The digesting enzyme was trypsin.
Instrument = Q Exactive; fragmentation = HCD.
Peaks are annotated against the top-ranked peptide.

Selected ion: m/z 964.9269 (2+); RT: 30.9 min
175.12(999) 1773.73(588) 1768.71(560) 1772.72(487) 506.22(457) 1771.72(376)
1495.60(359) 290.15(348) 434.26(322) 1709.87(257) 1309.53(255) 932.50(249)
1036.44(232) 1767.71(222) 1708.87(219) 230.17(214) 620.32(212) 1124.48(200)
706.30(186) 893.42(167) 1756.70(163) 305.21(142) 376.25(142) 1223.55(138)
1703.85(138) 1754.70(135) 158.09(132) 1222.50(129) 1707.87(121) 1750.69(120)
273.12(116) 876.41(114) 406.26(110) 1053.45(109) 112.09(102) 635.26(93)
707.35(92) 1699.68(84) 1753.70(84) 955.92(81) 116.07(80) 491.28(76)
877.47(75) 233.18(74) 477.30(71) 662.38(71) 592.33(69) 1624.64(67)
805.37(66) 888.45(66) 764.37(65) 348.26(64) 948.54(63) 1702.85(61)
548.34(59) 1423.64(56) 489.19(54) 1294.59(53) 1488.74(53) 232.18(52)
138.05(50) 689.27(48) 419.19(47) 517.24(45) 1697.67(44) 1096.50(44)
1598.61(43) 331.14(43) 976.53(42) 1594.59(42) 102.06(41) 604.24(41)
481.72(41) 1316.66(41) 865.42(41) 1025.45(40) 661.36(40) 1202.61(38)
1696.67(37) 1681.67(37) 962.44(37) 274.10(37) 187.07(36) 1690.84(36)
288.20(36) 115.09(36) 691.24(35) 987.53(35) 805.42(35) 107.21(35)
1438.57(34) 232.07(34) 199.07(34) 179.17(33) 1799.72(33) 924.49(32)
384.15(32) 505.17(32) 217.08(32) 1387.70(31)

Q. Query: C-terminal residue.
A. It is arginine (R).

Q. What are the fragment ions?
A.
102.06  immonium E
112.09  immonium R-NH3
158.09  y1-NH3
175.12  y1
187.07  int GE
199.07  int ES-H2O
217.08  int ES
232.07  int C[+57.0215]A
273.12  y2-NH3
274.10  int GES
290.15  y2
305.21  tag ion
331.14  int C[+57.0215]AV
406.26  a1
419.19  y3
434.26  b1
489.19  y4-NH3
491.28  b2
506.22  y4
592.33  a3
620.32  b3
635.26  y5
689.27  y6-NH3
706.30  y6
707.35  b4
764.37  b5
805.37  y7
865.42  a6
876.41  y8
893.42  b6
955.92  precursor-H2O(2+)
1025.45  a7
1036.44  y9
1053.45  b7
1096.50  a8
1124.48  b8
1222.50  y11
1223.55  b9
1294.59  b10
1309.53  y12
1423.64  b11
1438.57  y13
1495.60  y14

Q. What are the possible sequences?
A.
1) [+304.2071]-EGESGEC[+57.0215]AVAESEDR, probability 99%

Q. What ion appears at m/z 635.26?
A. The peak at m/z 635.26 is y5: the last 5 residues (ESEDR), charge 1+.

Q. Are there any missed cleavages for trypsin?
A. No site was missed.

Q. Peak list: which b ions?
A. b1, b2, b3, b4, b5, b6, b7, b8, b9, b10 and b11.